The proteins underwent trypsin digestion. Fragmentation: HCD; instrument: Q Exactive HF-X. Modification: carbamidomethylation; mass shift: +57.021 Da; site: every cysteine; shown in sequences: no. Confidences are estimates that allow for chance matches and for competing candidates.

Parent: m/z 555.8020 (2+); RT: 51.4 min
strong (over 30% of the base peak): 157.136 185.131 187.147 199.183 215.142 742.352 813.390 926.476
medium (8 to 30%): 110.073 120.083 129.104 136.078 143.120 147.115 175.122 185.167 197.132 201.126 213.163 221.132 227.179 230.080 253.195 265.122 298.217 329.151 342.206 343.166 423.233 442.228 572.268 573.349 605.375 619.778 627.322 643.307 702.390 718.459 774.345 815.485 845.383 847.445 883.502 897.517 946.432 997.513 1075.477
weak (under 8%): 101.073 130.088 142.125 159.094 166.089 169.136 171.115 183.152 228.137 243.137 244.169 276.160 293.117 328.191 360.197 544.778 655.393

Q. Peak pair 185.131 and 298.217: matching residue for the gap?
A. Observed 113.086, residue mass 113.084, matched to leucine or isoleucine (L/I).

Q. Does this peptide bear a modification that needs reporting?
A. Yes. On the peptide: deamidation on N5.

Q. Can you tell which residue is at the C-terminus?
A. Lysine, written K.

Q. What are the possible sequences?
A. IAIAN(+0.98)GFFEK
Estimated probability: 0.99

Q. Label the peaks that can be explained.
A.
ion	m/z
b(2)	185.131
a(2)	157.136
y(7)	813.390
y(6)	742.352
y(8)	926.476
Imm-F	120.083
y(9)	997.513
b(3)	298.217
y(5)	627.322
y(1)-H2O	129.104
y(1)	147.115
y(3)	423.233
y(1)-NH3	130.088
y(2)	276.160

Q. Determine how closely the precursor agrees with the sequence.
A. That is an error of +12.4 ppm, since the calculated m/z is 555.7951.

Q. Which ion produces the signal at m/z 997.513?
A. The ion y(9) accounts for m/z 997.513: the last 9 residues (AIANGFFEK), charge 1+.

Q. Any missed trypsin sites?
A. Missed cleavages: none.

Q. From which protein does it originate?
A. Cytochrome O ubiquinol oxidase (BTBSAS_260008, A0A1D2KYQ8, Brochothrix thermosphacta), residues 113 to 122.